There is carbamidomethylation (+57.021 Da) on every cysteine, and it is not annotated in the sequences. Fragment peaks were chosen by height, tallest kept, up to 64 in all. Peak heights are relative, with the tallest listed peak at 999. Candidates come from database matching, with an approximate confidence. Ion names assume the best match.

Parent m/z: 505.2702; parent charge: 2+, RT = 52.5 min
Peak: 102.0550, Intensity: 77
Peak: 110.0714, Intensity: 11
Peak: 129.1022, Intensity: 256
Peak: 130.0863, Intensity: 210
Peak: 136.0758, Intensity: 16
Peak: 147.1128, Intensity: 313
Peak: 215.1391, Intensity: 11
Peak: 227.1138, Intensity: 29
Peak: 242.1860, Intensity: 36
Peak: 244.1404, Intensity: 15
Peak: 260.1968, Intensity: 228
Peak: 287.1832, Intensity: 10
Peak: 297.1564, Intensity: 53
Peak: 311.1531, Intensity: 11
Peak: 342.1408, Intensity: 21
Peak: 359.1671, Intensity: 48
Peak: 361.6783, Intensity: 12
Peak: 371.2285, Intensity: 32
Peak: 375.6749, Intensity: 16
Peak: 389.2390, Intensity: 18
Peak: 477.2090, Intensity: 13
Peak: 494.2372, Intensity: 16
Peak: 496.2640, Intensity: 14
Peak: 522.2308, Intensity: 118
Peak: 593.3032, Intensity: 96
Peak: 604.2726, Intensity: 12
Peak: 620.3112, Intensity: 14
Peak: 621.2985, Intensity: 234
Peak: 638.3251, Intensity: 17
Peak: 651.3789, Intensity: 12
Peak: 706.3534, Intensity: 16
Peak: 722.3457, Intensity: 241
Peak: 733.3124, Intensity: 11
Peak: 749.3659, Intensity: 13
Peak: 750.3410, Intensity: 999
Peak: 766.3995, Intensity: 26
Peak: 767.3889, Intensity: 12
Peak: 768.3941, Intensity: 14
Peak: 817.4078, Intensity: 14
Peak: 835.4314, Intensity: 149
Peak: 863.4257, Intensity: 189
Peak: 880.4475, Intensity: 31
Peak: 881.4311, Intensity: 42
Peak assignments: 147.1128 = y(1)+ +K | 260.1968 = y(2)+ +L | 389.2390 = y(3)+ +E | 766.3995 = y(6)+ +DYV | 244.1404 = b(2)+ +SR | 359.1671 = b(3)+ +D | 522.2308 = b(4)+ +Y | 621.2985 = b(5)+ +V | 311.1531 = b(5)++ | 750.3410 = b(6)+ +E | 375.6749 = b(6)++ | 863.4257 = b(7)+ +L | 129.1022 = y(1)-H2O+ | 130.0863 = y(1)-NH3+ | 242.1860 = y(2)-H2O+ | 371.2285 = y(3)-H2O+ | 749.3659 = y(6)-NH3+ | 227.1138 = b(2)-NH3+ | 342.1408 = b(3)-NH3+ | 604.2726 = b(5)-NH3+ | 733.3124 = b(6)-NH3+ | 494.2372 = a(4)+ | 593.3032 = a(5)+ | 722.3457 = a(6)+ | 835.4314 = a(7)+ | 496.2640 = precursor-H2O++ | 102.0550 = imm(E) | 136.0758 = imm(Y)
Best match: SRDYVELK, 99%
Chemical formula: C44H72N12O15 | Theoretical neutral mass: 1008.5240 Da | Mass error: +1.8 ppm | Observed mass: 1008.526 Da | Order not fixed by the main ion series: S1-R2

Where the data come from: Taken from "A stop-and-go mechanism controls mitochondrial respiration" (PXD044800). The origin of the sample is Saccharomyces cerevisiae. Sample conditions: material: mitochondria. Cleaved with trypsin. Tandem mass spectra were obtained on Orbitrap Exploris 480.